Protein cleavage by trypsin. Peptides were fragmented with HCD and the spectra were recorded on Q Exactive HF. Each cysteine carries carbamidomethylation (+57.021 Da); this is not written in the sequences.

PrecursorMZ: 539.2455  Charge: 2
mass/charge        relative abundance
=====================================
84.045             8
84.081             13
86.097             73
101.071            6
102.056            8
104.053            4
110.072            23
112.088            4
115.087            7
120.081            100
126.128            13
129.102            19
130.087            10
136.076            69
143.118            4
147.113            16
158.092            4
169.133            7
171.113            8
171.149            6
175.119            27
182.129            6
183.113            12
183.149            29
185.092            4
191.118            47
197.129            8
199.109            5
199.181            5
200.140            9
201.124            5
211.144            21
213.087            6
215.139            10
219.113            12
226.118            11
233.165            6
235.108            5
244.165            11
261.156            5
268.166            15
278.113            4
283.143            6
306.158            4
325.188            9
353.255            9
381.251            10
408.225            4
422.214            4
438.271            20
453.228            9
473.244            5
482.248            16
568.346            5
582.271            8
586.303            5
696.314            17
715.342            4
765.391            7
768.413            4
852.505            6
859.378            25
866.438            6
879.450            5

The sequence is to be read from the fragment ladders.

The precursor sits at m/z 539.2455 with charge 2+, so the neutral mass is 1076.476 Da.

y series, reading in from the C-terminus, initial value water plus a proton (19.018):
y1 175.119: +156.101 = R
y2 306.158: +131.039 = M
y3 453.228: +147.070 = F
y4 582.271: +129.043 = E
y5 696.314: +114.043 = N
y6 859.378: +163.064 = Y
The gap from the last y ion to the whole peptide (MH+) is 218.11, which corresponds to a gap that may be A + F (this step gives no order)

What the steps support is [gap 218.11]YNEFMR; they leave the rest open.

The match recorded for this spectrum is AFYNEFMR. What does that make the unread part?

218.11: AF, 218.106 by calculation
Peptide mass: 1076.475 Da (calculated).

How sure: high, 99%
Annotation: 84.045 (imm E-H2O) | 102.056 (imm E) | 104.053 (imm M) | 112.088 (imm R-NH3) | 120.081 (imm F) | 136.076 (imm Y) | 158.092 (y1-NH3) | 175.119 (y1) | 191.118 (a2) | 219.113 (b2) | 306.158 (y2) | 453.228 (y3) | 582.271 (y4) | 696.314 (y5) | 859.378 (y6)